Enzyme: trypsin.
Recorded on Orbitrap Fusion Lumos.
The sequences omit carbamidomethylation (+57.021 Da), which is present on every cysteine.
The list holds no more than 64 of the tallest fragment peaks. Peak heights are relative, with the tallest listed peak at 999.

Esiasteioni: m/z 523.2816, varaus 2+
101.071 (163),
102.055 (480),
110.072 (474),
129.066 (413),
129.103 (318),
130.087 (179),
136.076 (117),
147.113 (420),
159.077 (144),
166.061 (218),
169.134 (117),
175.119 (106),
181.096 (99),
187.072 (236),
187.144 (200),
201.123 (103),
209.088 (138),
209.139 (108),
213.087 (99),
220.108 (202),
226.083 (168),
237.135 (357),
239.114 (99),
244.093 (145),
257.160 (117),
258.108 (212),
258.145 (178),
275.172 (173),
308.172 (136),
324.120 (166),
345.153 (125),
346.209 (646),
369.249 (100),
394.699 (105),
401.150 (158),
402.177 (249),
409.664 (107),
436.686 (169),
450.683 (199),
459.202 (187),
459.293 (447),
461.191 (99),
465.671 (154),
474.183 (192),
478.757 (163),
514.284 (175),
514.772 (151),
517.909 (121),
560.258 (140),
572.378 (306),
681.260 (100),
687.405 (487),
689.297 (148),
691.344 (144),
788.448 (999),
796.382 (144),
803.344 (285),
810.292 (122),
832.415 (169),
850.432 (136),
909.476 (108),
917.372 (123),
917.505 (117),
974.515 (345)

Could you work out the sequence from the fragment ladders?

The precursor is at m/z 523.2816, its charge is 2+, and its neutral mass is 1044.549 Da.

The y ladder begins at 19.018 (water plus a proton) and is read from the C-terminus:
y1 147.113: +128.095 = K
y2 275.172: +128.059 = Q
y3 346.209: +71.037 = A
y4 459.293: +113.084 = L/I
y5 572.378: +113.085 = L/I
y6 687.405: +115.027 = D
y7 788.448: +101.043 = T
y(n) 974.515: +186.067 = maybe W, or A + D, or E + G; order not shown
MH+ minus the last y ion: 71.04 = A

Take a proton (1.007) as the start and read the b series from the N-terminus:
b(n) 129.066: +128.059 = maybe Q, or A + G; order not shown
b(n) 258.108: +129.042 = E
b(n) 474.183: +216.075 = maybe D + T, or E + S; order not shown

Across the two ladders, b 129.066 to the complement of y 974.515: 57.02 = G

AGETDLLAQK, calculated mass 1044.545 Da, is the peptide that was matched. Caveat: nothing in these steps tells L from I.

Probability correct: 0.99
Assignments:
- 101.07: a2
- 102.06: imm. E
- 129.07: b2
- 129.10: y1-H2O
- 130.09: y1-NH3
- 147.11: y1
- 159.08: int GE-CO
- 187.07: int GE
- 257.16: y2-H2O
- 258.11: b3
- 258.15: y2-NH3
- 275.17: y2
- 346.21: y3
- 459.29: y4
- 474.18: b5
- 478.76: y9-H2O++
- 514.77: precursor-NH3++
- 572.38: y5
- 687.41: y6
- 788.45: y7
- 974.52: y9